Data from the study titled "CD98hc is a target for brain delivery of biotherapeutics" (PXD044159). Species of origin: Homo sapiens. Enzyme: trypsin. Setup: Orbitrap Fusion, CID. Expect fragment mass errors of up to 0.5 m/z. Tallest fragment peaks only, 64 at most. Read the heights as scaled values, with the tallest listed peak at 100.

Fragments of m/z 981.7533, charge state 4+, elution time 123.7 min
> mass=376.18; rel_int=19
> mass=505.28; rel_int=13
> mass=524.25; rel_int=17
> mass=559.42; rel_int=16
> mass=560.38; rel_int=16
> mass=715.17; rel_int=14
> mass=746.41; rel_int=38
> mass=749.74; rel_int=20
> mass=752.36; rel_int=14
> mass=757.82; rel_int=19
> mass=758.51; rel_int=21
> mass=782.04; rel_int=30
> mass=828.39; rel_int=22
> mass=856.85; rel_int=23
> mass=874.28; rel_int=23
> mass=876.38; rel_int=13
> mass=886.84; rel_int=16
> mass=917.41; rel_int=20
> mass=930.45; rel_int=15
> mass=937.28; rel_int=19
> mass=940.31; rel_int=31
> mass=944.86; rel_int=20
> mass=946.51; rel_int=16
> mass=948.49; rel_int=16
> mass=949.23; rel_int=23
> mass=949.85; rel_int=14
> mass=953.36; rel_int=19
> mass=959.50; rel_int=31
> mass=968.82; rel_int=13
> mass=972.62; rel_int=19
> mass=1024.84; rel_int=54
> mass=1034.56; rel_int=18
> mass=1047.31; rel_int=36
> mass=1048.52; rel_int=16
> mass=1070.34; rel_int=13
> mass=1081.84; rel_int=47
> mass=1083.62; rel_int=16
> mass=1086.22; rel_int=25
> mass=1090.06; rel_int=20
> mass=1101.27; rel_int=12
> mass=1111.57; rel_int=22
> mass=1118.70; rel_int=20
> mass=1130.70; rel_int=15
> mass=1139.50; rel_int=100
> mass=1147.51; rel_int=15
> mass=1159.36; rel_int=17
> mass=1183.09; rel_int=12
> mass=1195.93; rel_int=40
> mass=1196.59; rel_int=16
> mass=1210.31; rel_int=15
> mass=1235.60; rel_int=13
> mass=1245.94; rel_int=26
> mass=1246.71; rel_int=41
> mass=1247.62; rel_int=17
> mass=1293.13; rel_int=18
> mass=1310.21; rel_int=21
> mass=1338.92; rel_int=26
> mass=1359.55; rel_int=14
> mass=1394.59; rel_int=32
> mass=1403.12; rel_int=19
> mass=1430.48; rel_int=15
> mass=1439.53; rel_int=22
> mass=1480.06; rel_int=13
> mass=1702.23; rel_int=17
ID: (tmt)-IESSSSQVAEGQTLDLN(deam)C(cam)LVAGQAHAQVTWHK(tmt)
Probability: 45%
Other candidates: (tmt)-IESSSSQVAEGQTLDLNC(cam)LVAGQAHAQVTWHK(tmt) at M+1, probability 15%; (tmt)-IESSSSQVAEGQ(deam)TLDLNC(cam)LVAGQAHAQVTWHK(tmt), probability 15%
Ions assigned, taking the likeliest candidate: 376.18 y1; 559.42 b3; 746.41 y11++; 782.04 y12++; 874.28 y21+++; 930.45 b7-H2O or y23-H2O+++; 948.49 b7; 1047.31 b8; 1081.84 y17++; 1118.70 b9; 1130.70 y18-H2O++; 1139.50 y18++; 1195.93 y19++; 1235.60 y8; 1245.94 b22++; 1246.71 y20++; 1439.53 y24++